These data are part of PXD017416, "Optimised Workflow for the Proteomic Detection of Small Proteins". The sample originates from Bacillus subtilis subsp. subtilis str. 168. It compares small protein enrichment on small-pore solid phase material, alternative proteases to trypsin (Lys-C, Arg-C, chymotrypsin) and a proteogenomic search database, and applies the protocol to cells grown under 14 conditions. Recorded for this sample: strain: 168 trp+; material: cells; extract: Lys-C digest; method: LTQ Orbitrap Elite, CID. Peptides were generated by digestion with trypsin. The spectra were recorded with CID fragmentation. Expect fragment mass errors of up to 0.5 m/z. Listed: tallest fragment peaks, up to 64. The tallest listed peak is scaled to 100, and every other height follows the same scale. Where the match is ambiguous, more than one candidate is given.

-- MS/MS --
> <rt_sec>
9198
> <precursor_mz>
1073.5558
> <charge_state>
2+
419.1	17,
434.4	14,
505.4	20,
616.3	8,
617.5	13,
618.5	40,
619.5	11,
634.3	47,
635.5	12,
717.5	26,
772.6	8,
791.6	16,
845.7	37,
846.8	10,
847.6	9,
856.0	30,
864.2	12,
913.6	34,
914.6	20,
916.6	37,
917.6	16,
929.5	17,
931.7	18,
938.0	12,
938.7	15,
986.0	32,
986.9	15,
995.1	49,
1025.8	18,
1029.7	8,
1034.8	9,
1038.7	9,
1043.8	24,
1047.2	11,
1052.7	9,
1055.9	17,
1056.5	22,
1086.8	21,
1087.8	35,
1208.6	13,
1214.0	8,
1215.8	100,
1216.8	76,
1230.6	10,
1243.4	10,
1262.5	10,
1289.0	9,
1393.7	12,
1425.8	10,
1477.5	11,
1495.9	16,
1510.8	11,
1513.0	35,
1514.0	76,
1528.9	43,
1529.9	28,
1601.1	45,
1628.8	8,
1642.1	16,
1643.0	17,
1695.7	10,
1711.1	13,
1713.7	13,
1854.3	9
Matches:
* [Carbamyl]-DLFQSPTVEGLAQVIASAEK | good, 85%
* other | speculative, 15%
PTMs: carbamylation on the N-terminus
Calculated mass: 2145.0954 Da
Error: +0.8 ppm
Explained intensity: 53%
Backbone bonds with an ion: 10 of 19
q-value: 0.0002
Protein match: Surfactin synthase subunit 1 (srfAA, P27206)
Location: 2067-2086
Precursor neutral mass: 2145.097 Da
Residues the ladder does not order: D1-S5, P6-V8, S17-K20
Ions assigned: 434.4: y4+, 505.4: y5+, 617.5: b5-NH3+, 618.5: y6+, 619.5: y6+ 13C, 634.3: b5+, 717.5: y7+, 791.6: y16-H2O++, 845.7: y8+, 846.8: y8+ 13C, 913.6: b8-H2O+, 916.6: y9+, 917.6: y9+ 13C, 931.7: b8+, 1029.7: y10+, 1086.8: y11+, 1215.8: y12+, 1216.8: y12+ 13C, 1230.6: b11+, 1495.9: y15-NH3+, 1510.8: b14-H2O+, 1513.0: y15+, 1528.9: b14+, 1529.9: b14+ 13C, 1642.1: b15+, 1643.0: b15+ 13C, 1711.1: y17-NH3+